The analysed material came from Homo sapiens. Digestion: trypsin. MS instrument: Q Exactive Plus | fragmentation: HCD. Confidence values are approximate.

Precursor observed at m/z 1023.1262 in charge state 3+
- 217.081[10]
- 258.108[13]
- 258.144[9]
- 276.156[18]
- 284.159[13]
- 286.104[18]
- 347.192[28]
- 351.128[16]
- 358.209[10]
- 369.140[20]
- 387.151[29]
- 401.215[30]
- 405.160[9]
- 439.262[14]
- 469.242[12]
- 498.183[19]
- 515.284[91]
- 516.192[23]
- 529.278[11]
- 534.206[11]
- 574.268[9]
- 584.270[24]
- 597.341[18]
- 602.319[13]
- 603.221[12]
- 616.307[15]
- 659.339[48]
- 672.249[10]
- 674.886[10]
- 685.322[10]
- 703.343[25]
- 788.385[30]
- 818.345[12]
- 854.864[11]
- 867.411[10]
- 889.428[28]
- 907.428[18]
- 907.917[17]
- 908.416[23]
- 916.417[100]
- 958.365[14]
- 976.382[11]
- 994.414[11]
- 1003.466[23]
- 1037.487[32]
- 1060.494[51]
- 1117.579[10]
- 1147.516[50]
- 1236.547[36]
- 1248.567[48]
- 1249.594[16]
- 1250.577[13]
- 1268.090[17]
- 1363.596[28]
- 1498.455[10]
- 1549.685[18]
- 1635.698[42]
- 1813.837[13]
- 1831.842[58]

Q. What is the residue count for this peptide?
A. 30 residues in total.

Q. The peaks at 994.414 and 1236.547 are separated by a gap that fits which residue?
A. A residue mass of 242.138, that of lysine (K) with a diglycine remnant of ubiquitin, matches the observed gap of 242.133.

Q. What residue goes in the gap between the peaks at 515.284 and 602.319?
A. The distance between the peaks is 87.035, which fits the residue mass of serine (S), 87.032.

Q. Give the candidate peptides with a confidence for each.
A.
- ESSTESSQSAK[GG]PVSGQDTSGNTEGSPAAEK (99%)

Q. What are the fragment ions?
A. b2+ (217.081), y5++ (258.144), y2+ (276.156), internal-PVS (284.159), b3-H2O+ (286.104), y3+ (347.192), b4-H2O+ (387.151), internal-SAK[GG] (401.215), b4+ (405.160), internal-PVSGQ (469.242), y5+ (515.284), b5-H2O+ (516.192), b5+ (534.206), y12++ (574.268), internal-PVSGQD (584.270), y6+ (602.319), b6-H2O+ (603.221), y7+ (659.339), y8+ (788.385), y17++ (818.345), y9+ (889.428), y19-H2O++ (907.428), y19-NH3++ (907.917), y19-NH3++ isotope (908.416), y19++ (916.417), b10-H2O+ (976.382), b10+ (994.414), y10+ (1003.466), y20++ (1037.487), y11+ (1060.494), y12+ (1147.516), b11+ (1236.547), y13+ (1248.567), y14+ (1363.596), y17+ (1635.698), y19-H2O+ (1813.837), y19+ (1831.842)

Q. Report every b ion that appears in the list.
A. b2, b4, b5, b10 and b11.

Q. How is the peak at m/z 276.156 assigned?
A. m/z 276.156 is y2+: the last 2 residues (EK), charge 1+.

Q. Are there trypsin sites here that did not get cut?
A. Missed sites: 0.

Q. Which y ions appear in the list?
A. y2, y3, y5, y6, y7, y8, y9, y10, y11, y12, y13, y14, y17, y19 and y20.